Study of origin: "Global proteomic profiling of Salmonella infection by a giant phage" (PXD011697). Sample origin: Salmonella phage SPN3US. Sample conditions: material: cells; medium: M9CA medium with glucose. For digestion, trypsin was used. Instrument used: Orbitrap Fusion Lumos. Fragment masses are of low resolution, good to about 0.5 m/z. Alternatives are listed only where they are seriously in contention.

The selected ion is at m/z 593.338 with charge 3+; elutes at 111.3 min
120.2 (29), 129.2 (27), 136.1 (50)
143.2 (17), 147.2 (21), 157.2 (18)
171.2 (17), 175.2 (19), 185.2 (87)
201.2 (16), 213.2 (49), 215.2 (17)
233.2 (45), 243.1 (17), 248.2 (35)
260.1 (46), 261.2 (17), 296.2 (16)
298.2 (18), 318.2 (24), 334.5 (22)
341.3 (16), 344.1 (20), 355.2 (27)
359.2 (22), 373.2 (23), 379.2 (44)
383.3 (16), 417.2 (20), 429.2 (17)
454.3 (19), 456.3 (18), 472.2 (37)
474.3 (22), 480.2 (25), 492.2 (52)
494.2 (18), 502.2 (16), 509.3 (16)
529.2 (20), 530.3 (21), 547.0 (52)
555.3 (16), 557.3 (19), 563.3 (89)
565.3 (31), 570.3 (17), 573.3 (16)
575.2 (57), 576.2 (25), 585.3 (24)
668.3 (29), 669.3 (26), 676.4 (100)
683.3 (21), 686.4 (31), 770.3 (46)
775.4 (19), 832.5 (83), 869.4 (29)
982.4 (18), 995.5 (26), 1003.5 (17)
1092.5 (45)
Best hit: LVMQLTPYGVLALMTK (99%)
Modified residues: none
Matched intensity: 50%
Backbone bonds with an ion: 13 of 15
Residues the ladder does not order: L1-V2, M3-Q4
Peak assignments:
- 136.1: imm. Y
- 147.2: y1+
- 185.2: a2+
- 213.2: b2+
- 248.2: y2+
- 379.2: y3+
- 417.2: y8++
- 454.3: b4-H2O+
- 472.2: b4+
- 492.2: y4+
- 502.2: b9++
- 547.0: y10++
- 557.3: a5+
- 563.3: y5+
- 585.3: b5+
- 668.3: b6-H2O+
- 676.4: y6+
- 686.4: b6+
- 775.4: y7+
- 832.5: y8+
- 995.5: y9+
- 1003.5: b9+
- 1092.5: y10+